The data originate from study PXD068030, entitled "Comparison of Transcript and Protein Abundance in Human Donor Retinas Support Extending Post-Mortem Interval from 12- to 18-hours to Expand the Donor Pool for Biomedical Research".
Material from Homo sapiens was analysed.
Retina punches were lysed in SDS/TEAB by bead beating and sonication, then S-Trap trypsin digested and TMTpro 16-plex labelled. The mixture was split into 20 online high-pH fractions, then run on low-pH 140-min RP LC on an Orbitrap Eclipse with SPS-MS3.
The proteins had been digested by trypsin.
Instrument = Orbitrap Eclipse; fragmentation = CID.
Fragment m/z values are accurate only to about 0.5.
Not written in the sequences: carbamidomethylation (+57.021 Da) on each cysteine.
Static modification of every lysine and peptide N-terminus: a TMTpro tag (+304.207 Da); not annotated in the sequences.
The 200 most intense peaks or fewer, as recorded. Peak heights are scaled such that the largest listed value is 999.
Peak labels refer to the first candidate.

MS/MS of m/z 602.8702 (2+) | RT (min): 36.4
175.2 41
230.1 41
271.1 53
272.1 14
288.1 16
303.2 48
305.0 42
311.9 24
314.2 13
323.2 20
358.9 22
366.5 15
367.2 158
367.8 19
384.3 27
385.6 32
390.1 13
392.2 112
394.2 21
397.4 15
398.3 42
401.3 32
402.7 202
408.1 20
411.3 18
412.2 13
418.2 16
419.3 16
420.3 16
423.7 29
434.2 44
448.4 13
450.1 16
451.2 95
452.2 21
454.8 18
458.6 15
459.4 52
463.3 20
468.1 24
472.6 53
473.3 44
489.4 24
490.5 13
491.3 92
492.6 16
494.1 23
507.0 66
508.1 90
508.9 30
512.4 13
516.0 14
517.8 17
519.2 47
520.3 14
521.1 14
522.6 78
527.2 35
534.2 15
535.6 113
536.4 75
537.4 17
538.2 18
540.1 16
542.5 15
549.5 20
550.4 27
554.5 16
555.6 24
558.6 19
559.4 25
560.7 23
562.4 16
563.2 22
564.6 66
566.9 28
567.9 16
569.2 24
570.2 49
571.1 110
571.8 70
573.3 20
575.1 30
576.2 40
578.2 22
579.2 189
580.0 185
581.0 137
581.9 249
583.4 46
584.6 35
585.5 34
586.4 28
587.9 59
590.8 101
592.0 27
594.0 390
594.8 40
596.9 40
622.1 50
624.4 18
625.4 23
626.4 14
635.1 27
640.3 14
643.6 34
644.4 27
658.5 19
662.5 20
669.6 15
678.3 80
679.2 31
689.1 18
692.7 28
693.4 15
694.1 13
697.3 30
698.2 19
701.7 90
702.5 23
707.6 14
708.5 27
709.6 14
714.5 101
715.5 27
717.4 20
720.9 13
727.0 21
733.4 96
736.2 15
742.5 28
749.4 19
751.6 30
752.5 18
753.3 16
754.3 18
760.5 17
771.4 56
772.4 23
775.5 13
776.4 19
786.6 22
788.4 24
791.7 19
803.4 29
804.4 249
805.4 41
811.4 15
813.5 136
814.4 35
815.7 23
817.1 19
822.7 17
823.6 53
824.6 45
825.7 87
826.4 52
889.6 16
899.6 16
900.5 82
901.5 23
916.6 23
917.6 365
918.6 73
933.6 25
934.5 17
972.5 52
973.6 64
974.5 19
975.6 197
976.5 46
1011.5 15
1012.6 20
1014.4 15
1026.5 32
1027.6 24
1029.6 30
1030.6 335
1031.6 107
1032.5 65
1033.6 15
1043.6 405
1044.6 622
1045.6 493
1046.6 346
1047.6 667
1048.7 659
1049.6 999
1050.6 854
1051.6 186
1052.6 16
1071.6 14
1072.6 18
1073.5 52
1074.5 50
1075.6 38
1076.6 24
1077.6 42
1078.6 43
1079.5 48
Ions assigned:
* 175.2 = y1 +R
* 742.5 = y7
* 813.5 = y8 +A
* 392.2 = b1 +S
* 733.4 = b5
* 917.6 = b7 +LA
* 1030.6 = b8 +L
* 900.5 = b7-NH3
* 1012.6 = b8-H2O
* 594.0 = precursor-H2O++
* 814.4 = y8 isotope
* 901.5 = b7-NH3 isotope
* 918.6 = b7 isotope
* 1031.6 = b8 isotope
Likeliest peptide: SAVGNLALR
Chance of being right: 0.45
Runners-up: SAVGNALLR - 0.45; something unlisted - 0.10
Two adjacent residues could be the other way round.